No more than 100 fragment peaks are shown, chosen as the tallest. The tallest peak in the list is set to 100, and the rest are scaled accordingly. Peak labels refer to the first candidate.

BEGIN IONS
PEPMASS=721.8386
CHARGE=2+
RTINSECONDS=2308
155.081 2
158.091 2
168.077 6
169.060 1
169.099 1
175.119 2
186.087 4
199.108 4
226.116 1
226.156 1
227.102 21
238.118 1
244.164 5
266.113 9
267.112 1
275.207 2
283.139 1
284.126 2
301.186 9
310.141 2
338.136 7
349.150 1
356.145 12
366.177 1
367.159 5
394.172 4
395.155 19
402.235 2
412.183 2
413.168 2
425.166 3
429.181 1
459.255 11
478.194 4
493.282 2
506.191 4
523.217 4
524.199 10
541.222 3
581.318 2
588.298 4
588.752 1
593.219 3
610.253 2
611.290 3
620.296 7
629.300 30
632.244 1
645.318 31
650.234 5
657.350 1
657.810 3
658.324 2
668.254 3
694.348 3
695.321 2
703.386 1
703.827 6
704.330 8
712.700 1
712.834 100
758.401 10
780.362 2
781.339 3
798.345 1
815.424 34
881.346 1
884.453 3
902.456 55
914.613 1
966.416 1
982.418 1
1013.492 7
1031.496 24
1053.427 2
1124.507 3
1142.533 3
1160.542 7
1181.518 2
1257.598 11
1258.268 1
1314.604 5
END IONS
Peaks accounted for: 244.164 is y2+ +PK, 301.186 is y3+ +G, 402.235 is y4+ +T, 459.255 is y5+ +G, 588.298 is y6+ +E, 645.318 is y7+ +G, 758.401 is y8+ +L, 815.424 is y9+ +G, 902.456 is y10+ +S, 1031.496 is y11+ +E, 1160.542 is y12+ +E, 1257.598 is y13+ +P, 629.300 is y13++, 1314.604 is y14+ +G, 657.810 is y14++, 186.087 is b2+ +QG, 283.139 is b3+ +P, 412.183 is b4+ +E, 541.222 is b5+ +E, 226.156 is y2-H2O+, 884.453 is y10-H2O+, 1013.492 is y11-H2O+, 1142.533 is y12-H2O+, 620.296 is y13-H2O++, 168.077 is b2-H2O+, 169.060 is b2-NH3+, 266.113 is b3-NH3+, 394.172 is b4-H2O+, 395.155 is b4-NH3+, 523.217 is b5-H2O+, 524.199 is b5-NH3+, 610.253 is b6-H2O+, 668.254 is b7-NH3+, 781.339 is b8-NH3+, 966.416 is b10-H2O+, 1181.518 is b13-H2O+, 158.091 is a2+, 712.834 is parent-H2O++, 155.081 is int GP, 199.108 is int PE-CO, 227.102 is int PE, 284.126 is int GPE, 338.136 is int PEE-H2O, 356.145 is int PEE, 413.168 is int GPEE
Matches:
1) QGPEESGLGEGTGPK	0.99
Chemical formula: C59H95N17O25 | Theoretical neutral mass: 1441.6685 Da | Intensity explained: 85% | Cleavages seen: 13 of 14 | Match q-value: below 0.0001 | Measured neutral mass: 1441.663 Da | Residues the ladder does not order: P14-K15

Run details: The biological material was derived from Cricetulus griseus. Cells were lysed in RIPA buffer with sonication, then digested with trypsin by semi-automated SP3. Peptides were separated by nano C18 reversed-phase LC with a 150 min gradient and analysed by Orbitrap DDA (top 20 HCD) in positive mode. Recorded for this sample: strain: CHO-K1 (monoclonal antibody producing); material: cells; medium: SFM-II; treatment: 37 °C (no shift). Protease: trypsin. Spectra from Orbitrap Eclipse, fragmentation method HCD.